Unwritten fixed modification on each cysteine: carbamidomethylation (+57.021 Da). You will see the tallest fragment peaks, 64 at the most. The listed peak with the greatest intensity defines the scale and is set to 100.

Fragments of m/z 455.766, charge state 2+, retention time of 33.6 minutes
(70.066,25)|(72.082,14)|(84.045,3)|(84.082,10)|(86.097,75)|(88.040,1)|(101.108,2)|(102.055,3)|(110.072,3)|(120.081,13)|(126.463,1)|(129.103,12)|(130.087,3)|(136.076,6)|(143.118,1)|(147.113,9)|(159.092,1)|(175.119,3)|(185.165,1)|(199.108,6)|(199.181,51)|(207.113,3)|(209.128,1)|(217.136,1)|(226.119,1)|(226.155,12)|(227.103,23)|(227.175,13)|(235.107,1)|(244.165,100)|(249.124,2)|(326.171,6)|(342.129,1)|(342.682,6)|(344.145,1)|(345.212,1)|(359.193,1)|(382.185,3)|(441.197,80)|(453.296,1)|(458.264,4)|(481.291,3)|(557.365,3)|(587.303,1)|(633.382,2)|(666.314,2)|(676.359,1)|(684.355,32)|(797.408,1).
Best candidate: LLPEVDPK
Reliability: very strong
Alternatives: none in contention
Modifications: none; Elemental formula: C42H71N9O13; Matched intensity: 90%; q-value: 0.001; Taxon: Sordaria macrospora; Measured neutral mass: 909.517 Da; Specificity: one end was not made by the enzyme; Order not shown by the fragments: none
Fragment matches: 70.07: immonium P, 72.08: immonium V, 84.05: immonium E-H2O, 84.08: immonium K-NH3, 86.10: immonium L/I, 88.04: immonium D, 101.11: immonium K, 102.06: immonium E, 129.10: y1-H2O, 130.09: y1-NH3, 147.11: y1, 199.11: PE-CO internal, 199.18: a2, 226.16: y2-H2O, 227.10: PE internal, 227.18: b2, 244.17: y2, 326.17: PEV internal, 342.68: y6 2+, 344.15: EVD internal, 359.19: y3, 441.20: PEVD internal, 458.26: y4, 587.30: y5, 684.36: y6

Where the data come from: Sample species: Sordaria macrospora. Sample details: strain: R19027 (wild type); genotype: wild type; genome: PRJNA391581; material: mycelium; time: 7 days; medium: BMM liquid medium; method: trypsin digestion, pH 8. The protein sample was treated with trypsin for digestion.